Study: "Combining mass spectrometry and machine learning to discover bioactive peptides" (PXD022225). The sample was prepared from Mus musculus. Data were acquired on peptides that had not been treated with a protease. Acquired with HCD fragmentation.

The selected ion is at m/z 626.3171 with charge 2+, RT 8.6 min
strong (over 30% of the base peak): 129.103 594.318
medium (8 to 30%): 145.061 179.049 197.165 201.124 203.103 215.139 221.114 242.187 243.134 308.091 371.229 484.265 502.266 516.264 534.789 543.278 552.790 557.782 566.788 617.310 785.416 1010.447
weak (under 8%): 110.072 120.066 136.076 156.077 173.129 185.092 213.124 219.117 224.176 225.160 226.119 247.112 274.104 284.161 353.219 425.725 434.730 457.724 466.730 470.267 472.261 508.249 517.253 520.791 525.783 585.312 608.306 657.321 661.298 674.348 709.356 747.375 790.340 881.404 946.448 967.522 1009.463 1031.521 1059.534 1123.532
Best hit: KLEGDNKM[Oxidation]VTT, 99%
PTMs: oxidation on M8; Formula: C51H90N14O20S; Error: +1.6 ppm; Bonds covered: 9 of 10; Species: Mus musculus; Measured neutral mass: 1250.620 Da; Residues whose order the peaks leave open: G4-D5
Peak labels: 120.066 y1; 221.114 y2; 709.356 y6; 881.404 y8; 1010.447 y9; 1123.532 y10; 242.187 b2; 371.229 b3; 543.278 b5; 657.321 b6; 785.416 b7; 466.730 b8^2; 1031.521 b9; 516.264 b9^2; 566.788 b10^2; 203.103 y2-H2O; 946.448 y9-CH4SO; 1059.534 y10-CH4SO; 224.176 b2-H2O; 225.160 b2-NH3; 353.219 b3-H2O; 457.724 b8-H2O^2; 967.522 b9-CH4SO; 557.782 b10-H2O^2; 594.318 parent-CH4SO^2; 617.310 parent-H2O^2